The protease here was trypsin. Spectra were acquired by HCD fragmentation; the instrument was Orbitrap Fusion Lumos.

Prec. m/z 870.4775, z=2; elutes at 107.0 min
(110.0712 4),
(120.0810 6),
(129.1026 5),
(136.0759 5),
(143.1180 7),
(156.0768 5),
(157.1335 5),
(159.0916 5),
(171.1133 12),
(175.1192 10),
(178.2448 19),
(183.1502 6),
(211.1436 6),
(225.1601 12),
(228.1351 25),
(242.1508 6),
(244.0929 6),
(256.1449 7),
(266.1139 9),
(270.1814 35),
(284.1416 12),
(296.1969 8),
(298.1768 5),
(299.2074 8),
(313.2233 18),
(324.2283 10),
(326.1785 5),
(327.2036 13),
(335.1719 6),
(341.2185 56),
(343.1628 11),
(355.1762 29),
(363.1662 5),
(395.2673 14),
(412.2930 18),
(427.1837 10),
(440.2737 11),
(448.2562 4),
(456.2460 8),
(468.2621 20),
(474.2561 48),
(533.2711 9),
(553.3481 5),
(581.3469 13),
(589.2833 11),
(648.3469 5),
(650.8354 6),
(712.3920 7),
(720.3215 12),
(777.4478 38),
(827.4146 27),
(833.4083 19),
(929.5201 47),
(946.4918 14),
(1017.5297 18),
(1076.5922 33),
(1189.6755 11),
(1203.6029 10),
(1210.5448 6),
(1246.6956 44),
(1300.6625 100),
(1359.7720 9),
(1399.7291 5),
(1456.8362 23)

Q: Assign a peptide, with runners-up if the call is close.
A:
1. LGVAVPWAILMDPTEK - 0.99

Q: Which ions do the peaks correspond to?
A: 129.1026 -> y1-H2O, 143.1180 -> a2, 159.0916 -> W immonium, 171.1133 -> b2, 228.1351 -> int. GVA, 270.1814 -> b3, 313.2233 -> a4, 327.2036 -> int. GVAV, 341.2185 -> b4, 355.1762 -> int. PWA, 456.2460 -> y4-H2O, 468.2621 -> int. PWAI, 474.2561 -> y4, 581.3469 -> int. PWAIL, 589.2833 -> y5, 650.8354 -> y11++, 720.3215 -> y6, 833.4083 -> y7, 946.4918 -> y8, 1017.5297 -> y9, 1203.6029 -> y10, 1300.6625 -> y11, 1399.7291 -> y12